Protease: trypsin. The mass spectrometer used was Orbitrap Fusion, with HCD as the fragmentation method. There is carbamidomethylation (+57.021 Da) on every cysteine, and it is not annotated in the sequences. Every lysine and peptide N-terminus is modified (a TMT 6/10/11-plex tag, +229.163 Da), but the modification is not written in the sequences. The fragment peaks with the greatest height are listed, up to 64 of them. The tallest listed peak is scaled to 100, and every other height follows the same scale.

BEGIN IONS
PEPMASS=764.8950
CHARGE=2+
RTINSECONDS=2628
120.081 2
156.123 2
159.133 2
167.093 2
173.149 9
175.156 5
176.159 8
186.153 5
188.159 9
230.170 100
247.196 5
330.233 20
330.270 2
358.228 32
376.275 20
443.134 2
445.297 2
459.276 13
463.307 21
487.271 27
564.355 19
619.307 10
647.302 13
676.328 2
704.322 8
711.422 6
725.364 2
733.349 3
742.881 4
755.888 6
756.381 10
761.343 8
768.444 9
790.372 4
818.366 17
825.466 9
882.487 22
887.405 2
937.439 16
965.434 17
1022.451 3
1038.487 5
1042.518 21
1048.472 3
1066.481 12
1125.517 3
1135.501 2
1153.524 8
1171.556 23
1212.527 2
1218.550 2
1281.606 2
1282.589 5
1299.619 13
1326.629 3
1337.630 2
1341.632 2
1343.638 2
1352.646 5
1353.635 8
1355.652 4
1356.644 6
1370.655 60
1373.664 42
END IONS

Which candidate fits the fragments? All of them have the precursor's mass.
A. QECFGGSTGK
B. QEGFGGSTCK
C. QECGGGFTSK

Candidate C. Match counts for b and y ions: 8 for A, 6 for B and 17 for C.

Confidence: 0.99
Peak assignments: 120.081 [immonium F]; 230.170 [intact tag]; 330.233 [a1]; 358.228 [b1]; 376.275 [y1]; 445.297 [y2-H2O]; 459.276 [a2]; 463.307 [y2]; 487.271 [b2]; 564.355 [y3]; 619.307 [a3]; 647.302 [b3]; 676.328 [a4]; 704.322 [b4]; 711.422 [y4]; 733.349 [a5]; 755.888 [p-H2O++]; 756.381 [p-NH3++]; 761.343 [b5]; 768.444 [y5]; 790.372 [a6]; 818.366 [b6]; 825.466 [y6]; 882.487 [y7]; 937.439 [a7]; 965.434 [b7]; 1038.487 [a8]; 1042.518 [y8]; 1048.472 [b8-H2O]; 1066.481 [b8]; 1135.501 [b9-H2O]; 1171.556 [y9]